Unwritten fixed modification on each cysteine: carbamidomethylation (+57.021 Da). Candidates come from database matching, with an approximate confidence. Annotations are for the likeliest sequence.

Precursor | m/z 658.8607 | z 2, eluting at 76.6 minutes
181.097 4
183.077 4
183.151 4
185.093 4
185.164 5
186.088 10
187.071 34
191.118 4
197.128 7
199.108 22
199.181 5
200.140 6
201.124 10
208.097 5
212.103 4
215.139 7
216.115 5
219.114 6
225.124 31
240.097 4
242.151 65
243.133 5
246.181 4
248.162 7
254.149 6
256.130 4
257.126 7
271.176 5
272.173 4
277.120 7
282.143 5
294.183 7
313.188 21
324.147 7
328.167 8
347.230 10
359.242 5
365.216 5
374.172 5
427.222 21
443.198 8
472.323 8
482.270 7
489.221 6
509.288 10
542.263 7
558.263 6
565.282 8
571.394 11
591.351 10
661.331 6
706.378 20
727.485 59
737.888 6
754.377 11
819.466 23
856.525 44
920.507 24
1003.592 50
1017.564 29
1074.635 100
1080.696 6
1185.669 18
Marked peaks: y2 at 246.181, y3 at 347.230, y5 at 591.351, y6 at 706.378, y7 at 819.466, y8 at 920.507, y9 at 1017.564, y9^2+ at 509.288, b2 at 187.071, b3-H2O at 282.143
Top hit: EGIPTLDMLTVK - almost certain, 99%
Modified residues: none | Monoisotopic mass: 1315.7057 Da | Precursor mass error: +0.8 ppm | Matched intensity: 19% | Bond coverage: 8 of 11 | Measured neutral mass: 1315.707 Da | Stretches of unproven order: E1-G2, M8-L9, V11-K12

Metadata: The sample: organism: Escherichia coli prey with Bdellovibrio bacteriovorus predator; strain: B. bacteriovorus HD100 Δbd0875 on E. coli S17-1; material: empty bdelloplasts enriched by Percoll gradient; genotype: predator deletion of bd0875 (MIDAS adhesin). Proteins were proteolysed with trypsin. Instrument: Q Exactive; fragmentation: HCD.